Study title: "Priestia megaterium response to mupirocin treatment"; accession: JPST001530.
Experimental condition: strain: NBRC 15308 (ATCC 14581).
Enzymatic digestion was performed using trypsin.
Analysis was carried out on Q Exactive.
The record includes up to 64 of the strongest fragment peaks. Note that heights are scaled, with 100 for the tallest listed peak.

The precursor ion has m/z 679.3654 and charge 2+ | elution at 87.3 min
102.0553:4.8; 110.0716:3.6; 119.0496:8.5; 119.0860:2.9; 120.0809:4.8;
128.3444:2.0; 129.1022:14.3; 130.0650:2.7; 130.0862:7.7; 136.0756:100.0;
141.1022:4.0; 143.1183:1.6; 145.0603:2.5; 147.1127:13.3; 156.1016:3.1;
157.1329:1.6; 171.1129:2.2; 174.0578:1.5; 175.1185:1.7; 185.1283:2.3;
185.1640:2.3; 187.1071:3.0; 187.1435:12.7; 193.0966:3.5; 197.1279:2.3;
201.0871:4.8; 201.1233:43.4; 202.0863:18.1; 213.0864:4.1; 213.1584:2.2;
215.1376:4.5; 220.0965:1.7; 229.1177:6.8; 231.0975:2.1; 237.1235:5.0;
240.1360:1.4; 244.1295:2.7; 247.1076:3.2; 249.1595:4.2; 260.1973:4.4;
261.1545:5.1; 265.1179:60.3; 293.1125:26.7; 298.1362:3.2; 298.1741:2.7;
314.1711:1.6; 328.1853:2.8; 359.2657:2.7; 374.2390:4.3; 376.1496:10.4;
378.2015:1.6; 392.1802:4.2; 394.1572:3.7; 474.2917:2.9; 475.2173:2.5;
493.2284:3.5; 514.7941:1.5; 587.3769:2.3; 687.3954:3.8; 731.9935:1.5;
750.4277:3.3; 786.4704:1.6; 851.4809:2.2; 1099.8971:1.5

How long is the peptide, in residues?
11 residues.

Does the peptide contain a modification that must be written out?
None to report.

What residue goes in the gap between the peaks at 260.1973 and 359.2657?
The gap amounts to 99.0684; the matching residue is valine (V) at residue mass 99.0684.

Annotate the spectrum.
147.1127 y1
260.1973 y2
359.2657 y3
474.2917 y4
587.3769 y5
750.4277 y6
851.4809 y7
293.1125 b2
394.1572 b3
129.1022 y1-H2O
130.0862 y1-NH3
376.1496 b3-H2O
265.1179 a2
185.1640 int VL-CO
187.1435 int TL-CO
197.1279 int TL-H2O
201.1233 int ID-CO
213.0864 int ET-H2O
213.1584 int VL
215.1376 int TL
229.1177 int ID
231.0975 int ET
328.1853 int IDV
378.2015 int LTY
392.1802 int YID
493.2284 int TYID
102.0553 imm E
136.0756 imm Y

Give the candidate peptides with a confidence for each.
YETLTYIDVLK (99%)

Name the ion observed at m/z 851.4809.
Ion: y7. m/z: 851.4809. Corresponds to the last 7 residues (TYIDVLK), charge 1+.

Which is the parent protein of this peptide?
Uridylate kinase (pyrH, A0A0B6AJC7), residues 182 to 192.

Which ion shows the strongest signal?
At m/z 136.0756 the ion is imm Y, which denotes the immonium ion of tyrosine.